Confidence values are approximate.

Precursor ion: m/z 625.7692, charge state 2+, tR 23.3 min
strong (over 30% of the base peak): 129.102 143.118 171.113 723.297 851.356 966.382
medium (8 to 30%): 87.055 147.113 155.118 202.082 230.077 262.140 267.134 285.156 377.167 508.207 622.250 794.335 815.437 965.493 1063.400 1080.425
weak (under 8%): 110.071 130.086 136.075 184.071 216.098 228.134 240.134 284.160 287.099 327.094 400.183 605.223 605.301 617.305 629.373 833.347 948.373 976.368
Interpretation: GLNDGATNMDDK (99%)
Mods: none | Calculated monoisotopic mass: 1249.5245 Da | Precursor mass error: -0.5 ppm | Explained intensity: 84% | Bonds covered: 10 of 11 | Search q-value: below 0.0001 | Observed mass: 1249.524 Da | Residues whose order the peaks leave open: G1-L2
Ions assigned: 147.11: y1, 262.14: y2, 377.17: y3, 508.21: y4, 622.25: y5, 723.30: y6, 794.34: y7, 851.36: y8, 966.38: y9, 1080.43: y10, 171.11: b2, 285.16: b3, 400.18: b4, 129.10: y1-H2O, 130.09: y1-NH3, 605.22: y5-NH3, 833.35: y8-H2O, 948.37: y9-H2O, 1063.40: y10-NH3, 143.12: a2, 202.08: int ND-CO, 216.10: int TN, 228.13: int LN, 230.08: int ND, 287.10: int NDG, 87.06: imm N

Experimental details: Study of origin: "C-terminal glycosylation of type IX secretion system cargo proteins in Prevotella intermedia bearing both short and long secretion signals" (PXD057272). Sample organism: Prevotella intermedia ATCC 25611 = DSM 20706. Sample details: strain: ATCC 25611; medium: brain-heart infusion and tryptic soy broth with hemin, vitamin K and cysteine; time: 24 h growth. Proteins were cut into peptides with trypsin. Instrument = Orbitrap Fusion Lumos.